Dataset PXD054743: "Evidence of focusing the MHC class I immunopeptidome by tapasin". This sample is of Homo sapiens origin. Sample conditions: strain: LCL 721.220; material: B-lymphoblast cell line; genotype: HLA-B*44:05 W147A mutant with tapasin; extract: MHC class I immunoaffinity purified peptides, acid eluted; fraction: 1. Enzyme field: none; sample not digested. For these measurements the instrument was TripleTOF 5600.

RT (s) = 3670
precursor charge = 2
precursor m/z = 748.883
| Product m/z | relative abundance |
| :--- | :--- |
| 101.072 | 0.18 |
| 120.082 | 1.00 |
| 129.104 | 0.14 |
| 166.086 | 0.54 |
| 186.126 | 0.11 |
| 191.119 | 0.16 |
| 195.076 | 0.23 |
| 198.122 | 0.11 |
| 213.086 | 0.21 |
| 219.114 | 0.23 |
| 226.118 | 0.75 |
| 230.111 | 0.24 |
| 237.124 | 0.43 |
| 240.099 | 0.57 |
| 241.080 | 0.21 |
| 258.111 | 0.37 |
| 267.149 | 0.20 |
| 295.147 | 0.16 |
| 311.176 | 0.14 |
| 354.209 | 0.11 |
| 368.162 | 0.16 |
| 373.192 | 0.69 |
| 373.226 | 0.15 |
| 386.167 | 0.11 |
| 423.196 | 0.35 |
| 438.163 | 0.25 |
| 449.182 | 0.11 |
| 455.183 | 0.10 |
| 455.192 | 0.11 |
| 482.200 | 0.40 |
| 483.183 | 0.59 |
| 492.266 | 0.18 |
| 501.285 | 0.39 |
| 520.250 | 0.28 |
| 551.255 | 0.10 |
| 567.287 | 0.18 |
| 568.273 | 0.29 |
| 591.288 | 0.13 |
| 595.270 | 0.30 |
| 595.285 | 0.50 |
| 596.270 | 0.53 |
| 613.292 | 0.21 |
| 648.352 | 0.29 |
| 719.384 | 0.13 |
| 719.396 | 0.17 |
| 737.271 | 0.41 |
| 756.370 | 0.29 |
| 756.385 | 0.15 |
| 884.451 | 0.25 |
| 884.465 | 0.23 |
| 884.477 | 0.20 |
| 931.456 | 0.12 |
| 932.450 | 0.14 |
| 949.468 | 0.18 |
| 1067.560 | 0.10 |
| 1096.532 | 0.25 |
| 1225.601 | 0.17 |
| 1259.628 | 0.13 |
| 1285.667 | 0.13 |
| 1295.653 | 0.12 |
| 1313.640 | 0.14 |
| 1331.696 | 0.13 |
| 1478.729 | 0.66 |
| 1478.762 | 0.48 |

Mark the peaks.
y1 (166.086); y2 (237.124); y6 (756.370); y7 (884.465); b2 (258.111); b3 (386.167); b5 (613.292); y2-H2O (219.114); b2-H2O (240.099); b2-NH3 (241.080); b4-H2O (482.200); b4-NH3 (483.183); b5-H2O (595.285); b5-NH3 (596.270); b8-NH3 (949.468); b9-NH3 (1096.532); a1 (101.072); a2 (230.111); PQ-CO internal (198.122); PQ internal (226.118); KPQF internal (501.285); PQFFA internal (591.288); imm(F) (120.082)

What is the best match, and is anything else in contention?
1. QEQNIKPQFFAF, probability 99%

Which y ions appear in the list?
y1, y2, y6 and y7.

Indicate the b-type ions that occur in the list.
b2, b3 and b5.

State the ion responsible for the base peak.
You are looking at imm(F) at m/z 120.082, which corresponds to the immonium ion of phenylalanine.

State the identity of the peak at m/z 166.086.
At m/z 166.086 the ion is y1, which denotes the last residue (F), charge 1+.